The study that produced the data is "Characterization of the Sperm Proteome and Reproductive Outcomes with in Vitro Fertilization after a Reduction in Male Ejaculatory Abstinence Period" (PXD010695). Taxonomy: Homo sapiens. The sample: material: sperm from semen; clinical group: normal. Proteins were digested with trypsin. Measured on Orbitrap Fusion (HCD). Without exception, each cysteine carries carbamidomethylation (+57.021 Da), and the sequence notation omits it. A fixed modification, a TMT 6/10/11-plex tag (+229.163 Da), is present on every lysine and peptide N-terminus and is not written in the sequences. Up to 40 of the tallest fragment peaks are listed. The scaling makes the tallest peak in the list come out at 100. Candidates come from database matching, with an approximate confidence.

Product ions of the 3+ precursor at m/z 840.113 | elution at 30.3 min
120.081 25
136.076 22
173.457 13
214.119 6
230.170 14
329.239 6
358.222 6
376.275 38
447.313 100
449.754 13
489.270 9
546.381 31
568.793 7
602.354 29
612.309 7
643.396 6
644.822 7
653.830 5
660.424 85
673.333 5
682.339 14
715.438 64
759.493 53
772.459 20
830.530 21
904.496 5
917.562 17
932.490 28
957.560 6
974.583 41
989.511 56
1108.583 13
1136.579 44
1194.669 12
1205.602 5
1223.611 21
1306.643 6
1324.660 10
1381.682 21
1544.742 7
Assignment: VCLIGCGFSTGYGSAVNVAK, probability 0.99
Calculated mass: 2517.3125 Da; Order taken from the database: none
Ion assignments:
ion	m/z
Imm-F	120.08
Imm-Y	136.08
int VN	214.12
whole tag	230.17
b1	329.24
y1	376.28
y2	447.31
b2	489.27
y3	546.38
b3	602.35
y4-NH3	643.40
y4	660.42
b4	715.44
y5	759.49
b5	772.46
y6	830.53
a6	904.50
y7	917.56
b6	932.49
y8-NH3	957.56
y8	974.58
b7	989.51
a8	1108.58
b8	1136.58
y10	1194.67
b9-H2O	1205.60
b9	1223.61
b10-H2O	1306.64
b10	1324.66
b11	1381.68
b12	1544.74